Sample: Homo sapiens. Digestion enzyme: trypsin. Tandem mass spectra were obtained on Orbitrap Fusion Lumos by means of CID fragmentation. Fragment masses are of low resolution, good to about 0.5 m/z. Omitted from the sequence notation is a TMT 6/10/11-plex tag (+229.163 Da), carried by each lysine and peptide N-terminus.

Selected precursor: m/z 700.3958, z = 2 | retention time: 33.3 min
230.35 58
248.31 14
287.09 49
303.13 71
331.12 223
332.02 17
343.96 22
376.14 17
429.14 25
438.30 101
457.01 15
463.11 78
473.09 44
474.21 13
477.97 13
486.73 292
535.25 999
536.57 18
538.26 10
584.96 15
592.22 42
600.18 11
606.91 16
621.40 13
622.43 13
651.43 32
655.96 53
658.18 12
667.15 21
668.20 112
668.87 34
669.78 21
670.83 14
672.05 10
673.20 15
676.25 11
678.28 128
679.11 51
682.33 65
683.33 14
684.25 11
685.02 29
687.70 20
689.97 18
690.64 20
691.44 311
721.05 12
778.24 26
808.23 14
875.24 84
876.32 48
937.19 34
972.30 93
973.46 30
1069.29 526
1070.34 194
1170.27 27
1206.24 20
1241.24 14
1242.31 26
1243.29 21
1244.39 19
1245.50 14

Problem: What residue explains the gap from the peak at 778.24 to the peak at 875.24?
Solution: That is a gap of 97.00, so it matches proline (P) (residue mass 97.05).

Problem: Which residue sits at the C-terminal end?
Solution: It is lysine (K).

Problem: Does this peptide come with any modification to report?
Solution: No.

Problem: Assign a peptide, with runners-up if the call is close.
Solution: TPPPGEESK - confident, 99%

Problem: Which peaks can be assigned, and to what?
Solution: 303.13 a1, 331.12 b1, 429.14 y6-H2O++, 438.30 y6++, 463.11 y2, 486.73 y7++, 535.25 y8++, 592.22 y3, 691.44 parent-H2O++, 778.24 y5, 875.24 y6, 876.32 y6 iso1, 937.19 b7, 972.30 y7, 973.46 y7 iso1, 1069.29 y8, 1070.34 y8 iso1

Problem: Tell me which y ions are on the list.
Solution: y2, y3, y5, y6, y7 and y8.

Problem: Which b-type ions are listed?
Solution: b1 and b7.

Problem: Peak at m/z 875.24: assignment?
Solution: The ion observed at m/z 875.24 is y6. It represents the last 6 residues (PGEESK), charge 1+.

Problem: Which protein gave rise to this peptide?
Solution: Isoform 3 of Trinucleotide repeat-containing gene 6B protein (TNRC6B, Q9UPQ9-2), residues 29 to 37.